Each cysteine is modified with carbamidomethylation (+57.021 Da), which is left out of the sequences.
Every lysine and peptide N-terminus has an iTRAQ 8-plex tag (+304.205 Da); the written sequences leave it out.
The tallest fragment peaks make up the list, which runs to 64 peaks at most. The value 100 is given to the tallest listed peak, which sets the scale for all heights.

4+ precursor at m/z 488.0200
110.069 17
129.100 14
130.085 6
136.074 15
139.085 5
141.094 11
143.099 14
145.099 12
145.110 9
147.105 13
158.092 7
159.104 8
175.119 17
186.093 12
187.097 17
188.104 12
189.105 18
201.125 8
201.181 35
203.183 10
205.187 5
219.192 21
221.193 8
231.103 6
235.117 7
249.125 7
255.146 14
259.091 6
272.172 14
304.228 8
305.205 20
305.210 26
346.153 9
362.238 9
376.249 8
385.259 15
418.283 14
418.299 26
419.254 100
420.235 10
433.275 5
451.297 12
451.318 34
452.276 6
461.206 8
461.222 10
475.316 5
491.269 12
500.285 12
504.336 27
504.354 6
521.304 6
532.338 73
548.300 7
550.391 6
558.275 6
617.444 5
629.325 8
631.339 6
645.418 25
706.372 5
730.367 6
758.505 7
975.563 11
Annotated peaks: 175.12 y1, 272.17 y2, 385.26 y3, 500.29 y4, 629.33 y5, 730.37 y6, 418.30 b1, 975.56 b6, 158.09 y1-NH3, 255.15 y2-NH3, 110.07 Imm-H
Ranked matches:
1. IPPHEPPFTEDLPR [0.99]
Molecular formula: C83[13C]7H137N22[15N]O25
Precursor error: +7.6 ppm
Intensity explained: 16%
Protein's organism: Arachis hypogaea
Neutral mass: 1948.051 Da
Stretches of unproven order: P2-P6, P7-F8

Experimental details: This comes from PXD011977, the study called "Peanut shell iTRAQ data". Taxonomy: Arachis hypogaea. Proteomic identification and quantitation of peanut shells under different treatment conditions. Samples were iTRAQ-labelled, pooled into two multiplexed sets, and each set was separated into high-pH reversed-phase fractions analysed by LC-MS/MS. Enzyme used for proteolysis: trypsin. Instrument of acquisition: TripleTOF 5600.